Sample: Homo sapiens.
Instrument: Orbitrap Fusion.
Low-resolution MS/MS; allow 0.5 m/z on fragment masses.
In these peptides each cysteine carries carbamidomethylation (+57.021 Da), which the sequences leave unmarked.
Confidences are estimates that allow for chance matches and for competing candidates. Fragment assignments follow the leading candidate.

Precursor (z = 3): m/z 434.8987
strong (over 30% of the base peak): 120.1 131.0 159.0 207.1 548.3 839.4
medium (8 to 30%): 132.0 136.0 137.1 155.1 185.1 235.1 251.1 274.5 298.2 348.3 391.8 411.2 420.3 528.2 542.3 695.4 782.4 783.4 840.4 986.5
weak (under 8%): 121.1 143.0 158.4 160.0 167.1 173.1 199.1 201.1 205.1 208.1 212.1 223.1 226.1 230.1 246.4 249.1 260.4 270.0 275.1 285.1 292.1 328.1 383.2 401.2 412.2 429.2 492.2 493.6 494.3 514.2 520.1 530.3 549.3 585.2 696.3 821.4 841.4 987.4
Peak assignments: y(1) +R[+10.0083] at 185.1, y(2) +I at 298.2, y(3) +L at 411.2, y(4) +H at 548.3, y(5) +F at 695.4, y(5)(2+) at 348.3, y(6) +S at 782.4, y(6)(2+) at 391.8, y(7) +G at 839.4, y(7)(2+) at 420.3, y(8) +F at 986.5, b(2) +SA at 159.0, b(3) +A at 230.1, y(1)-H2O at 167.1, y(4)-H2O at 530.3, y(7)-H2O at 821.4, y(9)-H2O(2+) at 528.2, b(3)-H2O at 212.1, a(2) at 131.0, imm F at 120.1, y(3) iso1 at 412.2, y(4) iso1 at 549.3, y(5) iso1 at 696.3, y(6) iso1 at 783.4, y(7) iso1 at 840.4
Best candidate: SAASFGSFHLIR[+10.0083]
Est. probability: 0.99
Also possible: n/a
Modified residues: a heavy SILAC label on R12
Calculated monoisotopic mass: 1301.6756 Da
Precursor error: -1.0 ppm
Measured neutral mass: 1301.674 Da